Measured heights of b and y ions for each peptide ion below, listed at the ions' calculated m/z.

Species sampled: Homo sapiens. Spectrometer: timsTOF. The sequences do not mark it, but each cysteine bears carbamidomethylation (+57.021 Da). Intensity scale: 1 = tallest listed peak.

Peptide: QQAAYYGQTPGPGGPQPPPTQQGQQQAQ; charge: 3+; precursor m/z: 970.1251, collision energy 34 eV
m=910.405 h=1.000 "b8"
m=1011.453 h=0.959 "b9"
m=328.162 h=0.935 "b3"
m=1165.527 h=0.911 "b11"
m=562.262 h=0.878 "b5"
m=659.311 h=0.577 "y6"
m=474.231 h=0.561 "y4"
m=399.199 h=0.553 "b4"
m=782.347 h=0.504 "b7"
m=1601.734 h=0.439 "b16"
m=725.325 h=0.415 "b6"
m=1307.634 h=0.415 "y12"
m=1108.506 h=0.406 "b10"
m=1376.623 h=0.285 "b14"
m=1210.581 h=0.260 "y11"
m=787.369 h=0.252 "y7"

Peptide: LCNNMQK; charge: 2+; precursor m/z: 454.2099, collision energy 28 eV
m=794.328 h=1.000 "y6"
m=274.122 h=0.577 "b2"
m=634.298 h=0.577 "y5"
m=520.255 h=0.505 "y4"
m=502.208 h=0.475 "b4"

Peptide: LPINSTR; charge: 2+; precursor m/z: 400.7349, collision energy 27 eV
m=477.242 h=1.000 "y4"
m=590.326 h=0.965 "y5"
m=687.378 h=0.541 "y6"
m=363.199 h=0.237 "y3"
m=276.167 h=0.157 "y2"
m=211.144 h=0.122 "b2"
m=626.351 h=0.096 "b6"

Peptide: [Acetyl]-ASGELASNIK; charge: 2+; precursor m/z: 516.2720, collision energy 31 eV
m=658.304 h=1.000 "b7"
m=258.108 h=0.799 "b3"
m=461.272 h=0.646 "y4"
m=772.347 h=0.507 "b8"
m=774.436 h=0.403 "y7"
m=260.197 h=0.382 "y2"
m=885.431 h=0.285 "b9"
m=500.235 h=0.236 "b5"

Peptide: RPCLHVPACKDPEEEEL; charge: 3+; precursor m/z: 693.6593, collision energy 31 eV
m=466.250 h=1.000 "b8^2"
m=332.671 h=0.953 "b5^2"
m=527.276 h=0.920 "b4"
m=382.205 h=0.807 "b6^2"
m=780.874 h=0.693 "b13^2"
m=845.395 h=0.513 "b14^2"
m=519.230 h=0.507 "y4"
m=658.787 h=0.493 "y11^2"
m=1316.568 h=0.480 "y11"
m=988.447 h=0.447 "y8"
m=763.403 h=0.413 "b6"
m=745.325 h=0.380 "y6"
m=860.352 h=0.220 "y7"
m=1091.524 h=0.213 "b9"
m=664.335 h=0.180 "b5"

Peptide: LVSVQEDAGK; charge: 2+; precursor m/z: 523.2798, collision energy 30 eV
m=390.198 h=1.000 "y4"
m=647.299 h=1.000 "y6"
m=746.368 h=0.772 "y7"
m=519.241 h=0.707 "y5"
m=300.192 h=0.630 "b3"
m=833.400 h=0.543 "y8"
m=932.468 h=0.489 "y9"

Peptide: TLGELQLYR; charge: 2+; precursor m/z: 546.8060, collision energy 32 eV
m=878.473 h=1.000 "y7"
m=579.325 h=0.552 "y4"
m=692.409 h=0.146 "y5"
m=401.203 h=0.068 "b4"
m=338.182 h=0.067 "y2"
m=272.160 h=0.063 "b3"
m=514.287 h=0.061 "b5"
m=215.139 h=0.059 "b2"
m=451.266 h=0.056 "y3"
m=821.452 h=0.040 "y6"
m=642.346 h=0.035 "b6"
m=991.557 h=0.031 "y8"